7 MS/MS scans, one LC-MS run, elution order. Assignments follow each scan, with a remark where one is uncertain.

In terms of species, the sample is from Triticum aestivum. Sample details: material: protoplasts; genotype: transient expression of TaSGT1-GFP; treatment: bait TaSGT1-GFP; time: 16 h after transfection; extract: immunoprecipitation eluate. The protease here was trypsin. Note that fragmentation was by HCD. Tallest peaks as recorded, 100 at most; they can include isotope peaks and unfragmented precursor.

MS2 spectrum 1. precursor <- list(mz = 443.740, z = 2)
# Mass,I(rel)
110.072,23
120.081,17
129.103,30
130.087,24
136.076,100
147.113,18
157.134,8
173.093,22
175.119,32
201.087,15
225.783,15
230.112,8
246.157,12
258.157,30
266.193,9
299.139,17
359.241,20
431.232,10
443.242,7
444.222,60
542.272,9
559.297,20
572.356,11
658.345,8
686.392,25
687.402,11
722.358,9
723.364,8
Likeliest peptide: AENNVIAR, probability 85%
Modifications: none
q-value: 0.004
Matched peaks: a2 = 173.09 | y1 = 175.12 | b2 = 201.09 | y2 = 246.16 | y3 = 359.24 | y5 = 572.36 | y6 = 686.39

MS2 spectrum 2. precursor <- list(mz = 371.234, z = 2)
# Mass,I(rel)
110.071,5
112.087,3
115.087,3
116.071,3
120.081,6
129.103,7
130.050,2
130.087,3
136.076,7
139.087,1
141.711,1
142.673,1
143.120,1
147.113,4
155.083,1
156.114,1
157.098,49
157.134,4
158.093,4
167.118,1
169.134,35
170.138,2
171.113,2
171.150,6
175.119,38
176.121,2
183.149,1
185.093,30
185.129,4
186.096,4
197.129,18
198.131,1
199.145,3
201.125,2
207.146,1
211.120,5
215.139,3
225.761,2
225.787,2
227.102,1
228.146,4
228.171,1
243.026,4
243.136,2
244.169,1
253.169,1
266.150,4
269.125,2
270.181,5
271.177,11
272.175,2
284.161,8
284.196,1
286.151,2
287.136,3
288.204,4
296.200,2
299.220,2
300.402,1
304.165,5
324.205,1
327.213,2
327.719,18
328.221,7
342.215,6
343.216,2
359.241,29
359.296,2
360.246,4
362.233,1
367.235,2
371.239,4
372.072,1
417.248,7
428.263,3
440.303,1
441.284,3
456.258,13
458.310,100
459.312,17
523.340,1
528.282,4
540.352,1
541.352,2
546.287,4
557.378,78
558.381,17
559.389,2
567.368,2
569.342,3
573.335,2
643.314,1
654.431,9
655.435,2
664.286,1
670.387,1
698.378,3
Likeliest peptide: SPVVALR, probability 95%
Modifications: none
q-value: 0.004
Matched peaks: immonium R-NH3 = 112.09 | int. VA-CO = 143.12 | a2 = 157.10 | int. AL-CO = 157.13 | y1-NH3 = 158.09 | int. PV-CO = 169.13 | int. PV-CO+i = 170.14 | int. VA = 171.11 | int. VV-CO = 171.15 | y1 = 175.12 | y1+i = 176.12 | b2 = 185.09 | int. AL = 185.13 | b2+i = 186.10 | int. PV = 197.13 | int. PV+i = 198.13 | int. VV = 199.15 | b3-H2O = 266.15 | int. VVA = 270.18 | y2-NH3 = 271.18 | b3 = 284.16 | int. VAL = 284.20 | y2 = 288.20 | int. PVV = 296.20 | y6(2+) = 327.72 | y6(2+)+i = 328.22 | y3-NH3 = 342.22 | y3-NH3+i = 343.22 | y3 = 359.24 | y3+i = 360.25 | p-H2O(2+) = 362.23 | int. PVVA = 367.24 | y4-NH3 = 441.28 | y4 = 458.31 | y4+i = 459.31 | y5-NH3 = 540.35 | y5 = 557.38 | y5+i = 558.38 | y5+2i = 559.39 | y6 = 654.43 | y6+i = 655.44

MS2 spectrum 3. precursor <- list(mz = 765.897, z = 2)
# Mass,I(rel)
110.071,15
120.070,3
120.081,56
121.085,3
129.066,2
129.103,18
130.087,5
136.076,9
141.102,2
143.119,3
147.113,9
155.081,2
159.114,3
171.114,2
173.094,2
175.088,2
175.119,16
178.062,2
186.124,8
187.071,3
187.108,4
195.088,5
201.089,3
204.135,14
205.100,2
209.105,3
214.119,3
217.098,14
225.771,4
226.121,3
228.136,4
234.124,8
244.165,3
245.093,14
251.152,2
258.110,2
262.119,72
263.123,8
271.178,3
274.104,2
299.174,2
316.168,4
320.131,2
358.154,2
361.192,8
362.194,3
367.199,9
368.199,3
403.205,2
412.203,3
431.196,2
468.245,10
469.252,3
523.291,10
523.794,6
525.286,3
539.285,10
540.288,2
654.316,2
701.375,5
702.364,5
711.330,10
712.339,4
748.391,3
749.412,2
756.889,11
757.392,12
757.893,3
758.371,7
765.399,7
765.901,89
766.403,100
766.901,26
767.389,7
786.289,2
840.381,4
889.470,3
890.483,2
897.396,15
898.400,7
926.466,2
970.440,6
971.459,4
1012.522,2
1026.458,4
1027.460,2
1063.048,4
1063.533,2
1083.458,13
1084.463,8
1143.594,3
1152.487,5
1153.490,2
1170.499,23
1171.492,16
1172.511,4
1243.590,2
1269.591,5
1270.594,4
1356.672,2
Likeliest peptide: unassigned

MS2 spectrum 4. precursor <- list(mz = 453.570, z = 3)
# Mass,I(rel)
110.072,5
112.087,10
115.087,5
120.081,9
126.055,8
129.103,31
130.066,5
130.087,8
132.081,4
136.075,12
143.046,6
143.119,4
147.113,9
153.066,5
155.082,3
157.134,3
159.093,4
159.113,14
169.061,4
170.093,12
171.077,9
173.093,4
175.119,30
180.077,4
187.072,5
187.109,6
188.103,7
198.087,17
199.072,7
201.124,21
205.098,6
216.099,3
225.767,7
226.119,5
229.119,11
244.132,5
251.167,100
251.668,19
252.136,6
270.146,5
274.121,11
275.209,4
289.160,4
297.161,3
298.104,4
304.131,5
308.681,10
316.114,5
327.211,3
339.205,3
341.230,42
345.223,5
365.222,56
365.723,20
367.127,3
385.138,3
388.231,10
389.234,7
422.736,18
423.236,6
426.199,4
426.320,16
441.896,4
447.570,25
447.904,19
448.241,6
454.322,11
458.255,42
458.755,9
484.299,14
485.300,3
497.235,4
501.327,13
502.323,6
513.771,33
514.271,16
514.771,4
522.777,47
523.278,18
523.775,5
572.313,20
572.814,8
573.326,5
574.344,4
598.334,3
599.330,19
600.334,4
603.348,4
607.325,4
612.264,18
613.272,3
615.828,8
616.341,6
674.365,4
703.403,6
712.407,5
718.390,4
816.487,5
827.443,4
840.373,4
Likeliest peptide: unassigned

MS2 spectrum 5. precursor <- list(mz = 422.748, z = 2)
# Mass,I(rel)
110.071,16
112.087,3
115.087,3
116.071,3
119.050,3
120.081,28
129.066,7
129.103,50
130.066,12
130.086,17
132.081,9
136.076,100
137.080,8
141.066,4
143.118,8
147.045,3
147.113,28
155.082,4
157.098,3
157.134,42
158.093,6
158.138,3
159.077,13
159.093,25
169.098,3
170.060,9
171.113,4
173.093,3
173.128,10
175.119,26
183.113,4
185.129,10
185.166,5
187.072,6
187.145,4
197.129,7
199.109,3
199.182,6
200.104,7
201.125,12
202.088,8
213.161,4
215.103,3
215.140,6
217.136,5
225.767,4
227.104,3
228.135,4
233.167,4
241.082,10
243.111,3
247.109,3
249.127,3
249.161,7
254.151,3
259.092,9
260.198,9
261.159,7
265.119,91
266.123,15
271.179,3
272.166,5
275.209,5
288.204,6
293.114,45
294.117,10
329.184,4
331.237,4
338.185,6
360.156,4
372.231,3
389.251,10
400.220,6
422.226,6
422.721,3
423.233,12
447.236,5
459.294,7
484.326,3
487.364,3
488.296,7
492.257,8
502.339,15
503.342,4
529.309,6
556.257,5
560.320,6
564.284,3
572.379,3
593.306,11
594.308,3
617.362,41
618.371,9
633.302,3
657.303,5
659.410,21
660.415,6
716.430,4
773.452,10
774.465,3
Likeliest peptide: AGVDLNKK, probability 90%
Modifications: none
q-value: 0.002
Matched peaks: b2 = 129.07 | y1-H2O = 129.10 | y1-NH3 = 130.09 | y1 = 147.11 | b3 = 228.14 | y2 = 275.21 | y3 = 389.25 | y4-H2O = 484.33 | y4 = 502.34 | y4+i = 503.34 | y5 = 617.36 | y5+i = 618.37 | y6 = 716.43 | y7 = 773.45

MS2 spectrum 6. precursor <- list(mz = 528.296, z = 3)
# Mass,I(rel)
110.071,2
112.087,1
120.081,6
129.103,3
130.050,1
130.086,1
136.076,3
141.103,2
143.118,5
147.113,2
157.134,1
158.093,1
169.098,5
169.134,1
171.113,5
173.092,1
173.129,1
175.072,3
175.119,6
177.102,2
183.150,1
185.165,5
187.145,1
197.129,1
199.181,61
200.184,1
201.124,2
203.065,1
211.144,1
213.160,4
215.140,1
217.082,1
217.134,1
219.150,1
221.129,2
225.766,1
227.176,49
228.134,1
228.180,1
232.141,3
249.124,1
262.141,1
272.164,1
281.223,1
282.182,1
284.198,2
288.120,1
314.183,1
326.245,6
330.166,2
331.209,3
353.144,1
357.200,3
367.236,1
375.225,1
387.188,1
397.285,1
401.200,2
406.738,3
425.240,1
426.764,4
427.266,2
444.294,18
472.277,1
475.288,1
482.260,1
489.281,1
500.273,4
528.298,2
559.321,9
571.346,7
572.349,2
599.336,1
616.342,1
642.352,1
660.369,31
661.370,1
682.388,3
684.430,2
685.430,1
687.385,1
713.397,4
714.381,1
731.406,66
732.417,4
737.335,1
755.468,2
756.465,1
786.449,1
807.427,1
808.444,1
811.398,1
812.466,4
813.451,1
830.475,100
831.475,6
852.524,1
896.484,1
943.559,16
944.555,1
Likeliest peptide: no confident match

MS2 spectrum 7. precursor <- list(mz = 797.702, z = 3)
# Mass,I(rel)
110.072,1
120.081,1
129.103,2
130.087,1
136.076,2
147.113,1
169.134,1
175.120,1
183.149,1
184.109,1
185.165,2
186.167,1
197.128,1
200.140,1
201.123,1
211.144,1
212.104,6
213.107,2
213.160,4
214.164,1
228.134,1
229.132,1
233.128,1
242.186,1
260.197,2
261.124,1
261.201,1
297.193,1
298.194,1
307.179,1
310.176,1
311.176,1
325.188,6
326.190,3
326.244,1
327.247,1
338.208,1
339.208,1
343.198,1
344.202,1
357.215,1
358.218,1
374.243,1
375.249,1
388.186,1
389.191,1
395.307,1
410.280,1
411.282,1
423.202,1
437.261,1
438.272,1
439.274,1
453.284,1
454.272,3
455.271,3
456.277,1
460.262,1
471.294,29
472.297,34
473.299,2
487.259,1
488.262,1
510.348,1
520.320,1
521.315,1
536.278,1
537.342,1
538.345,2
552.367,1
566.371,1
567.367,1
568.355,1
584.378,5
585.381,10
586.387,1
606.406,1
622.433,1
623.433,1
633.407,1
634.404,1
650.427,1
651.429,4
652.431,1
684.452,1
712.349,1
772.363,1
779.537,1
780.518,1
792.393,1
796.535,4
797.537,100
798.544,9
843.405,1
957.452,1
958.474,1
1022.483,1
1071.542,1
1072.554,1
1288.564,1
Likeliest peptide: no reliable match